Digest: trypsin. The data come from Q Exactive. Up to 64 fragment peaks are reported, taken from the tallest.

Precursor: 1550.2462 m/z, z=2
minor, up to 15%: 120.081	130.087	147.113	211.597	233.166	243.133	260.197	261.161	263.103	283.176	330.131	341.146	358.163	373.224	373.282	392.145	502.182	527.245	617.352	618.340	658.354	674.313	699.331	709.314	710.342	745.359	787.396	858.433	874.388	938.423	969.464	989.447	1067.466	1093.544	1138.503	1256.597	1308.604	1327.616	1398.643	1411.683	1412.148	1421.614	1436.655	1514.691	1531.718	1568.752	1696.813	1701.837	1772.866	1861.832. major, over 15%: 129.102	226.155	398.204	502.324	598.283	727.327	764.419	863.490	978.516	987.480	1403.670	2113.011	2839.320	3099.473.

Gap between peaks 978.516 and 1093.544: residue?
Observed 115.028, residue mass 115.027, matched to aspartate (D).

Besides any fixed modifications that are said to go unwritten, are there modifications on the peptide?
Modifications to report: none.

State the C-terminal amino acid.
Lysine, written K.

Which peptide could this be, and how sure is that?
IFPKGDEAEPNEAGLQFYDDVFDELLK
Posterior probability: 99%

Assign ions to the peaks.
  2839.320 y25
  226.155 int(PK)
  3099.473 prec
  987.480 b9
  502.324 y4
  598.283 int(PKGDEA)
  129.102 y1-H2O
  398.204 int(PKGD)
  863.490 y7
  2113.011 y18
  978.516 y8
  1403.670 y11
  764.419 y6
  373.282 y3
  527.245 int(PKGDE)
  1256.597 y10
  260.197 y2
  1093.544 y9
  233.166 a2
  261.161 b2
  1701.837 y14
  147.113 y1
  617.352 y5
  1531.718 y12
  787.396 b7
  1696.813 b16
  1327.616 b12
  1398.643 b13
  120.081 immonium F
  373.224 int(FPK)
  1412.148 b25-NH3++
  1772.866 y15
  858.433 b8
  658.354 b6
  1514.691 y12-NH3
  358.163 int(DEL)
  969.464 b9-H2O
  341.146 int(EPN)
  330.131 int(EAE)
  1568.752 b15
  130.087 y1-NH3
  392.145 int(FDE)
  263.103 int(FD)
  243.133 int(EL)
  283.176 int(PKG)

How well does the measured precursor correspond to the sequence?
The calculated value is m/z 1550.2453, and the resulting error is +0.6 ppm.

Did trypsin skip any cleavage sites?
1 found, after K4.

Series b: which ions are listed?
b2, b6, b7, b8, b9, b12, b13, b15 and b16.